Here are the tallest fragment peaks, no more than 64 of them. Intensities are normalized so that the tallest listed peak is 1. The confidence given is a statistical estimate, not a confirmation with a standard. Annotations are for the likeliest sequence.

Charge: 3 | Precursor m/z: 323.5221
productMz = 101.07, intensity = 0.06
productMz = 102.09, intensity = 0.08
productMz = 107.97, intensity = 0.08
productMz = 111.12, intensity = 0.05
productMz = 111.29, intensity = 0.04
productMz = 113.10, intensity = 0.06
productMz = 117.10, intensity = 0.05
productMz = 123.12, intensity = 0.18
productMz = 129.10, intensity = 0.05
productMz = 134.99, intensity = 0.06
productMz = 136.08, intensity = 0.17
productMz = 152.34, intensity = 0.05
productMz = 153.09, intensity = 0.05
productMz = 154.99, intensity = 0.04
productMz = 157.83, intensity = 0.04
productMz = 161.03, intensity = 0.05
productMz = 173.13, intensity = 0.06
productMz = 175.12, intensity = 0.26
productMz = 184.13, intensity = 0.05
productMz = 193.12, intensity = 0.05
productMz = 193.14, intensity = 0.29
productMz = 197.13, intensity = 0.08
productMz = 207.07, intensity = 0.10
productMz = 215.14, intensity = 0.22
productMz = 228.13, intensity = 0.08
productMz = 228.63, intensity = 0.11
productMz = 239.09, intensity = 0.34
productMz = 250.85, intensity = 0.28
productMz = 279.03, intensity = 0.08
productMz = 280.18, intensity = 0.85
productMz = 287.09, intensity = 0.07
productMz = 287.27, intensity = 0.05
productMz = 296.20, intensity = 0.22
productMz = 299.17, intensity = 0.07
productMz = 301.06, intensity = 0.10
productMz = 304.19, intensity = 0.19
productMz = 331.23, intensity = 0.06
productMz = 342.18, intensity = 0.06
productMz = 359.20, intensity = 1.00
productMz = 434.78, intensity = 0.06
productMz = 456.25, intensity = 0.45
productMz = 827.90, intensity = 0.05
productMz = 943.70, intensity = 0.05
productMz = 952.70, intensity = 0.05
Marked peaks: 101.07 immonium Q | 175.12 y1 | 197.13 b2-H2O | 215.14 b2 | 228.63 y4++ | 296.20 b3-H2O | 299.17 internal VQA | 342.18 y3-NH3 | 359.20 y3 | 456.25 y4
Proposed peptide: LTVQAPPSR
Match probability: 95%
Alternative assignments: nothing close
Mods: none
Calculated monoisotopic mass: 967.5451 Da
Intensity explained: 39%
Bond coverage: 4 of 8
Order taken from the database: L1-T2, V3-A5, P7-S8

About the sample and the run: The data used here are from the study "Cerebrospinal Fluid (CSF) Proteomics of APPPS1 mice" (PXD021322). Source species: Mus musculus. 5 µL CSF denatured in urea/thiourea, reduced with DTT, alkylated with IAA, digested with LysC and trypsin, desalted on C18 StageTips; label-free 270 min nanoLC on 50 cm PepMap C18, Q Exactive top-10 DDA, two technical replicates. Sample details: material: cerebrospinal fluid; time: adult. The protease here was trypsin. Measured on Q Exactive (HCD).